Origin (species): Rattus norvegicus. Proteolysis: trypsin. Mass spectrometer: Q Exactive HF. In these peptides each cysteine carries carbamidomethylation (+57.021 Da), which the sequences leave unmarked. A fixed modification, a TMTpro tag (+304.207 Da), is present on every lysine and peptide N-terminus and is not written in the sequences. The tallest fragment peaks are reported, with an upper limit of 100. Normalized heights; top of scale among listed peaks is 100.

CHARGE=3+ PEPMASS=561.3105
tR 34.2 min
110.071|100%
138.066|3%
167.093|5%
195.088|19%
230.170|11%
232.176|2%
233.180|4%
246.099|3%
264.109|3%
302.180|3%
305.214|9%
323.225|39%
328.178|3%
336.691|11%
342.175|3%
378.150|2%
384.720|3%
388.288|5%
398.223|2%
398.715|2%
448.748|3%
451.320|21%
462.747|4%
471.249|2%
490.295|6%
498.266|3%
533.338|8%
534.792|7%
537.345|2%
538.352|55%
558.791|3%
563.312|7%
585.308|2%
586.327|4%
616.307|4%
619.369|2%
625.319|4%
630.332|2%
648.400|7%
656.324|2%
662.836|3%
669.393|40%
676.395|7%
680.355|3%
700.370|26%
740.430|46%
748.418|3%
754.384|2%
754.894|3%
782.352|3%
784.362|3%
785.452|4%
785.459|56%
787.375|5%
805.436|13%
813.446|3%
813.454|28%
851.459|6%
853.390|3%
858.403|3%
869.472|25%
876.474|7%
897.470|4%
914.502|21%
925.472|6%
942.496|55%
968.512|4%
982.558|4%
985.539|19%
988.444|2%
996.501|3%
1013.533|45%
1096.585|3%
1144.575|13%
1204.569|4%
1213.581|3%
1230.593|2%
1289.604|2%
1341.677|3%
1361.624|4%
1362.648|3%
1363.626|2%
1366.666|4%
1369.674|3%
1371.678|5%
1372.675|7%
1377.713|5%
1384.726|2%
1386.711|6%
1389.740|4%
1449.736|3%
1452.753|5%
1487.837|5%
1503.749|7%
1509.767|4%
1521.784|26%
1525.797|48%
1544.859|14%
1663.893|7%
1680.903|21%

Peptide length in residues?
Length: 10 residues.

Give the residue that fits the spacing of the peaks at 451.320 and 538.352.
Measured gap 87.032 versus residue mass 87.032: a match to serine (S).

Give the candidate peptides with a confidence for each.
HGSNLEAMSK
Assignment confidence: 0.99

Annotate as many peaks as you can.
451.320 (y1 +K); 538.352 (y2 +S); 669.393 (y3 +M); 740.430 (y4 +A); 869.472 (y5 +E); 982.558 (y6 +L); 586.327 (b3 +HGS); 700.370 (b4 +N); 813.454 (b5 +L); 942.496 (b6 +E); 1013.533 (b7 +A); 1144.575 (b8 +M); 616.307 (b9++ +S); 851.459 (y5-H2O); 342.175 (b4-NH3++); 398.223 (b5-H2O++); 398.715 (b5-NH3++); 925.472 (b6-NH3); 462.747 (b6-H2O++); 996.501 (b7-NH3); 498.266 (b7-H2O++); 785.459 (a5); 914.502 (a6); 985.539 (a7); 110.071 (imm. H); 305.214 (cleaved tag)

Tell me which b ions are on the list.
b3, b4, b5, b6, b7, b8 and b9.

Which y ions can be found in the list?
y1, y2, y3, y4, y5 and y6.

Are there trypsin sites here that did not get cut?
No site was missed.

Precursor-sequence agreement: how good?
Calc. m/z 561.3111, error -1.0 ppm.